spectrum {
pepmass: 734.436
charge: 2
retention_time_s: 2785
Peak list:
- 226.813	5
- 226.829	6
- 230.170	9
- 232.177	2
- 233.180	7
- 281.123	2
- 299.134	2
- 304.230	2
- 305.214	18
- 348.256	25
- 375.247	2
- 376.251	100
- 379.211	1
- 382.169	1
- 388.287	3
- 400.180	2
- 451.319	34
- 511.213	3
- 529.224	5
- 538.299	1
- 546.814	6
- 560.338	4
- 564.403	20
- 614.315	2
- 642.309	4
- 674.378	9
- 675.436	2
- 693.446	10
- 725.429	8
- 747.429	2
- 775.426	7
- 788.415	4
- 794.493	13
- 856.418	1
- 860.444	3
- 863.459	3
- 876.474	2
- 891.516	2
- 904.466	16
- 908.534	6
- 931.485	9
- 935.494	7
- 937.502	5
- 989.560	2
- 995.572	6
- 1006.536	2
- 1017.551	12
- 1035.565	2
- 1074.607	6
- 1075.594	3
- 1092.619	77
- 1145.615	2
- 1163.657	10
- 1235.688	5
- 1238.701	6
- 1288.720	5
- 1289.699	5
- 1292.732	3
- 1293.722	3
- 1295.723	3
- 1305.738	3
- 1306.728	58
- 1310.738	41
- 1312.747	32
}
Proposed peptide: (tmtpro)-APSNTELK(tmtpro) - 99%
Mods: a TMTpro tag on the N-terminus and a TMTpro tag on K8 | Calculated monoisotopic mass: 1466.8590 Da | Intensity explained: 61% | From protein: ABC transporter, substrate binding protein (appA, Q6ML31) | Residues: 25-32 | Specificity: one end was not made by the enzyme
Assigned peaks:
ion	m/z
b1+	376.251
y7+	1092.619
y1+	451.319
a1+	348.256
y2+	564.403
cleaved tag	305.214
b6+	904.466
y4+	794.493
b7+	1017.551
y3+	693.446
b4+	674.378
parent-H2O++	725.429
b5+	775.426
y7-H2O+	1074.607
y5+	908.534
y7++	546.814
y6+	995.572
PSNTE internal	529.224
b3+	560.338
PSNTEL internal	642.309
y7-NH3+	1075.594
a6+	876.474
a7+	989.560
PSN internal	299.134
a5+	747.429
PSNT internal	400.180
y3-H2O+	675.436
PSN-H2O internal	281.123
y5-NH3+	891.516
y7-NH3++	538.299

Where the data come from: Enzyme used for proteolysis: trypsin. Acquisition was done on Orbitrap Fusion Lumos.